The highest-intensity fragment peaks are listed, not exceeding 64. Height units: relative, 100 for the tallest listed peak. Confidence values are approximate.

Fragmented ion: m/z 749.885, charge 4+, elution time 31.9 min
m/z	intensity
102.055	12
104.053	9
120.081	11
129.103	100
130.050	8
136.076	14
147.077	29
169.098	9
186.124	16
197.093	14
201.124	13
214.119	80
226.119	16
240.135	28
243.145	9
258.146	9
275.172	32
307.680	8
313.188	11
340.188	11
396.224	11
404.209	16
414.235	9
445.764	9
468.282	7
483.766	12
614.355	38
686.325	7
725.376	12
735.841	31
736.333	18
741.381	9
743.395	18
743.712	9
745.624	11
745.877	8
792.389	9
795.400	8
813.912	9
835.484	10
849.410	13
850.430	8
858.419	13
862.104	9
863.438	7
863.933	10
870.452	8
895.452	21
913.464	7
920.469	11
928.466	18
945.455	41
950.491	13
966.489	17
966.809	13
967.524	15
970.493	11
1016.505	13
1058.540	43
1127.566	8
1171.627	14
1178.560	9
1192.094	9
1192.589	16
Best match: VNVTVKGHMMEEDINKILSDEPIEKQ
Confidence: 0.99
Also possible: n/a
Matched intensity: 66%
Backbone bonds with an ion: 20 of 25
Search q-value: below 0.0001
Source protein: MIP18 family-like domain-containing protein (MMP1615, Q6LWU1)
Position in protein: 74-99
Taxon: Methanococcus maripaludis
Peak labels: [(102.055, "Imm-E"), (104.053, "Imm-M"), (130.050, "y1-NH3"), (147.077, "y1"), (186.124, "a2"), (197.093, "b2-NH3"), (201.124, "internal VT"), (214.119, "b2"), (243.145, "internal NK"), (258.146, "y2-NH3"), (275.172, "y2"), (307.680, "y5^2"), (313.188, "b3"), (340.188, "internal EPI"), (396.224, "b4-H2O"), (404.209, "y3"), (414.235, "b4"), (468.282, "internal PIEK"), (483.766, "b9^2"), (614.355, "y5"), (725.376, "y6-H2O"), (735.841, "b13^2"), (743.395, "y6"), (745.624, "parent-NH3^4"), (745.877, "parent-NH3^4 M+1"), (792.389, "b14^2"), (835.484, "b8"), (849.410, "b15^2"), (858.419, "y7"), (895.452, "y23^3"), (913.464, "b16^2"), (928.466, "y24^3"), (945.455, "y8"), (950.491, "y16^2"), (966.489, "y25^3"), (1058.540, "y9"), (1127.566, "b20^2"), (1171.627, "y10"), (1178.560, "y20^2"), (1192.094, "b21^2"), (1192.589, "b21^2 M+1")]

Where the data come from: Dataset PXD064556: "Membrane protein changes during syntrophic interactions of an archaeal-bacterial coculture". The study's record names Nitratidesulfovibrio vulgaris str. Hildenborough and Methanococcus maripaludis S2. The sample: treatment: monoculture; material: whole cells; medium: CCMA medium, anaerobic, 37 °C; time: stationary phase. The peptides result from digestion with trypsin. Peptides were fragmented with HCD and the spectra were recorded on Orbitrap Exploris 480.